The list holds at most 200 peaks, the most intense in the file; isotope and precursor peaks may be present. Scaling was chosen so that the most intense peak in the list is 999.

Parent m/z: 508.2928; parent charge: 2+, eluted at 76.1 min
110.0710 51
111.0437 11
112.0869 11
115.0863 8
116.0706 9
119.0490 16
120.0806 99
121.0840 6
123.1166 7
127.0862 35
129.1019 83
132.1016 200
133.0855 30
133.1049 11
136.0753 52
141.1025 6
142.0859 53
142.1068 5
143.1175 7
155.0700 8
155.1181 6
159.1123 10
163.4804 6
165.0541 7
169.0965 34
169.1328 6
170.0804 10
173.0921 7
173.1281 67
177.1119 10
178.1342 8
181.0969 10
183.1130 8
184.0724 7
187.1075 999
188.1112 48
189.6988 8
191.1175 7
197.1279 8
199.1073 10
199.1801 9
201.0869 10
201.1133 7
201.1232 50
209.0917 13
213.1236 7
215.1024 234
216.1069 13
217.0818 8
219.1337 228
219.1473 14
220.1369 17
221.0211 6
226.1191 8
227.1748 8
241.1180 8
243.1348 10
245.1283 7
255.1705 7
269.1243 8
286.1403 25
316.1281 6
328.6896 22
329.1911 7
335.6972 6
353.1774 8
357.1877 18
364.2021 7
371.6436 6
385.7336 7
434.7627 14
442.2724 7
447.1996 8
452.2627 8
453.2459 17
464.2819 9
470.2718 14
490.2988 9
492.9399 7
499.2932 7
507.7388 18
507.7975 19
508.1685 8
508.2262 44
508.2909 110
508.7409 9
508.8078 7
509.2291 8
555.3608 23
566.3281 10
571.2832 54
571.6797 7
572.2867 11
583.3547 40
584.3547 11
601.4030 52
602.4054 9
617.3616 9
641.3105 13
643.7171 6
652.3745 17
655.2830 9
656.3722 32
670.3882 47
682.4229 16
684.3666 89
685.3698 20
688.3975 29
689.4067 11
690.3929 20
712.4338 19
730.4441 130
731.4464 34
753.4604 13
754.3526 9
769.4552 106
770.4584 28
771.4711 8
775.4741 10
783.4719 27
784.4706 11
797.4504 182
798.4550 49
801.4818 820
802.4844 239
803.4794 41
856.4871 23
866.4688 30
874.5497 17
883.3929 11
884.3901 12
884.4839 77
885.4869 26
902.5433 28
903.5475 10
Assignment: DVAERLLSL 0.99
Molecular formula: C44H78N12O15
Calculated mass: 1014.5710 Da
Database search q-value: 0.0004
Observed mass: 1014.571 Da
Fragment ions: 112.09 is imm(R-NH3), 132.10 is y1, 133.10 is y1 M+1, 173.09 is internal AE-CO, 187.11 is a2, 188.11 is a2 M+1, 199.18 is internal LL-CO, 201.09 is internal AE, 201.12 is y2-H2O, 215.10 is b2, 216.11 is b2 M+1, 219.13 is y2, 220.14 is y2 M+1, 227.17 is internal LL, 286.14 is b3, 357.19 is internal AER, 470.27 is internal AERL, 508.29 is prec(2+), 571.28 is b5, 572.29 is b5 M+1, 601.40 is y5, 602.41 is y5 M+1, 656.37 is a6, 684.37 is b6, 685.37 is b6 M+1, 712.43 is y6-H2O, 730.44 is y6, 731.45 is y6 M+1, 769.46 is a7, 770.46 is a7 M+1, 783.47 is y7-H2O, 784.47 is y7-H2O M+1, 797.45 is b7, 798.46 is b7 M+1, 801.48 is y7, 802.48 is y7 M+1, 856.49 is a8, 866.47 is b8-H2O, 884.48 is b8, 885.49 is b8 M+1

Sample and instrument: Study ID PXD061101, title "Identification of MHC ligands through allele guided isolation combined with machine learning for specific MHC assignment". The sample was sourced from Homo sapiens. Sample details: strain: LP-1; material: cell line MHC class I immunopeptides; extract: sequential acetonitrile elution (mix). These are peptides measured without any protease digest. For these measurements the instrument was Q Exactive and fragmentation was done by HCD.